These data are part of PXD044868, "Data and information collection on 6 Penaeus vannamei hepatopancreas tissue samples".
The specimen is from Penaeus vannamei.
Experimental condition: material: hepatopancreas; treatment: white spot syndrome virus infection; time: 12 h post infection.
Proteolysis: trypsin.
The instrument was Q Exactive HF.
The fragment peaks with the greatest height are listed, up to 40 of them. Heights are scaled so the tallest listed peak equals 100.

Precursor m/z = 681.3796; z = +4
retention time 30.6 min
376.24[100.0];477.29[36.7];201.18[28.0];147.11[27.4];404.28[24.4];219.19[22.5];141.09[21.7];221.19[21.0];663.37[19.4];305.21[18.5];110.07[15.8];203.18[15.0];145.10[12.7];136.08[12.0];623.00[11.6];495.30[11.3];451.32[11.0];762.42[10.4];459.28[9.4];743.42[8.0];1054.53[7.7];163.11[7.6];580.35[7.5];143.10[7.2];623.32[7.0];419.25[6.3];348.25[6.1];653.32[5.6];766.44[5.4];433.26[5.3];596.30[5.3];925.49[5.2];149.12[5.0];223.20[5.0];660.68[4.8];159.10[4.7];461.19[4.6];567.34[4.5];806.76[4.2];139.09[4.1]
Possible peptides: {"(itraq8)-VTQEYEHNK(itraq8)ELYEK(itraq8)": 0.99}
Modifications: an iTRAQ 8-plex tag on the N-terminus, an iTRAQ 8-plex tag on K9 and an iTRAQ 8-plex tag on K14
Monoisotopic mass: 2721.4742 Da
Precursor error: +5.5 ppm
Intensity explained: 24%
Bonds covered: 10 of 13
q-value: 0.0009
Assigned peaks: y1 at 451.32, y2 at 580.35, y3 at 743.42, y7++ at 766.44, b1 at 404.28, b4 at 762.42, b5 at 925.49, b6 at 1054.53, b7++ at 596.30, b8++ at 653.32, b10+++ at 623.00, b11+++ at 660.68, imm. H at 110.07, imm. Y at 136.08